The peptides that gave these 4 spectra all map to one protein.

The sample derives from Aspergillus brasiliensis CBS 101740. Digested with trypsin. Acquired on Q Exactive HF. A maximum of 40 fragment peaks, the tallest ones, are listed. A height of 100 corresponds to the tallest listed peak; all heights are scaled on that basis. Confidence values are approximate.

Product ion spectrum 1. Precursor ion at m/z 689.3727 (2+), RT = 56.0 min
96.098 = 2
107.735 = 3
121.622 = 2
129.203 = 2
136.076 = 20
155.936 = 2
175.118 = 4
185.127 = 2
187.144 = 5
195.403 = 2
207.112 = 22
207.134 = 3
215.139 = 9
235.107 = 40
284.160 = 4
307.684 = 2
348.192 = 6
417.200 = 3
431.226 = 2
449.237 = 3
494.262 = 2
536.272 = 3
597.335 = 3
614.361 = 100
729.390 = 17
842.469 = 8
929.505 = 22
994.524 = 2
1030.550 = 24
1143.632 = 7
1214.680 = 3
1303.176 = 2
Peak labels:
136.076 imm Y
175.118 y1
185.127 AL internal
187.144 LT-28 internal
207.112 a2
215.139 LT internal
235.107 b2
307.684 y6^2
348.192 b3
417.200 TSID internal
431.226 b4-18
449.237 b4
536.272 b5
597.335 y6-17
614.361 y6
729.390 y7
842.469 y8
929.505 y9
1030.550 y10
1143.632 y11
1214.680 y12
Top hit: YALTSIDPGATIR (very strong, 99%)

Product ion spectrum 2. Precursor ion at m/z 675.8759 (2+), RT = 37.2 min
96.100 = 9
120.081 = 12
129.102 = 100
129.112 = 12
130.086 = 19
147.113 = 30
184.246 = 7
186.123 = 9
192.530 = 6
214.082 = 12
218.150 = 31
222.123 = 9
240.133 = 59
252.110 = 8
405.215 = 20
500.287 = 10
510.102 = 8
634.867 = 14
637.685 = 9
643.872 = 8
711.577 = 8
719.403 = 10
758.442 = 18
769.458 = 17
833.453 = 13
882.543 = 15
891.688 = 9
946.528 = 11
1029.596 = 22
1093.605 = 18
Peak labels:
120.081 imm F
129.102 y1-18
130.086 y1-17
147.113 y1
218.150 y2
240.133 b2-18
405.215 b3
500.287 b4-18
643.872 parent-64^2
719.403 y6
769.458 y7-64
833.453 y7
882.543 y8-64
946.528 y8
1093.605 y9
Top hit: EKFLNM(ox)QLLAK (very strong, 99%)

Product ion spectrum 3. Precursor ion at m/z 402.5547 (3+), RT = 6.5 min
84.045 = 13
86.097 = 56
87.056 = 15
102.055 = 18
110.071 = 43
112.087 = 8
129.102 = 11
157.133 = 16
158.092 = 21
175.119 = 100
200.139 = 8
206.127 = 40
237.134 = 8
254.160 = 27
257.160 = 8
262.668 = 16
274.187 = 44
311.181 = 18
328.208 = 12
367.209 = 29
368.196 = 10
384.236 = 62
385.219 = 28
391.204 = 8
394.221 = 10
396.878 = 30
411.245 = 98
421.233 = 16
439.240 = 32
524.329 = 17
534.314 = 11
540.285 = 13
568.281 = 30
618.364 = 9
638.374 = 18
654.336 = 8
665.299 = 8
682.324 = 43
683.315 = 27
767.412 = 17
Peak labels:
84.045 imm E-18
86.097 imm L/I
87.056 imm N
102.055 imm E
110.071 imm H
112.087 imm R-17
158.092 y1-17
175.119 y1
206.127 y3^2
237.134 b2-17
254.160 b2
257.160 y2-17
262.668 y4^2
274.187 y2
311.181 b3
394.221 y3-17
396.878 parent-17^3
411.245 y3
421.233 b4-18
439.240 b4
524.329 y4
540.285 a5
568.281 b5
638.374 y5
665.299 b6-17
682.324 b6
767.412 y6
Top hit: RPGQENIHVR (very strong, 99%)

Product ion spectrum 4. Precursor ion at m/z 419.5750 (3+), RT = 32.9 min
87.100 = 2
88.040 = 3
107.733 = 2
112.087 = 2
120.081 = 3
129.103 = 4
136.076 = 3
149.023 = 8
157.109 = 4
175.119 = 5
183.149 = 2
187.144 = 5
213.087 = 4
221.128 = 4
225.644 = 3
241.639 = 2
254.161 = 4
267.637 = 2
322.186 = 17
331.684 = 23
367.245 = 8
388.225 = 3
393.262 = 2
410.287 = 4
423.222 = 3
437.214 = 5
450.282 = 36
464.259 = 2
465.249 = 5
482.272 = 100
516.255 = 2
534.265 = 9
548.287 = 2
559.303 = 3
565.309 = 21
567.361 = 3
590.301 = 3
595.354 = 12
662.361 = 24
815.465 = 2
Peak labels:
88.040 imm D
112.087 imm R-17
120.081 imm F
129.103 y1-18
175.119 b3-18^2
213.087 PD internal
225.644 y3^2
241.639 b4^2
254.161 b2
331.684 y5^2
367.245 b3
388.225 y6^2
450.282 y3
464.259 b4-18
465.249 b4-17
482.272 b4
516.255 PDFR internal
548.287 y4-17
565.309 y4
567.361 a5
595.354 b5
662.361 y5
Top hit: RPLDLPDFRK (very strong, 99%)

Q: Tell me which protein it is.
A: Xylulose 5-phosphate/Fructose 6-phosphate phosphoketolase N-terminal domain-containing protein (ASPBRDRAFT_137379, A0A1L9U589).

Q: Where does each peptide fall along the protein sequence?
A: RPLDLPDFRK (389-398), YALTSIDPGATIR (399-411), RPGQENIHVR (723-732), EKFLNMQLLAK (777-787).

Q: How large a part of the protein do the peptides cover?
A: That is 44 of 815 residues, so 5%.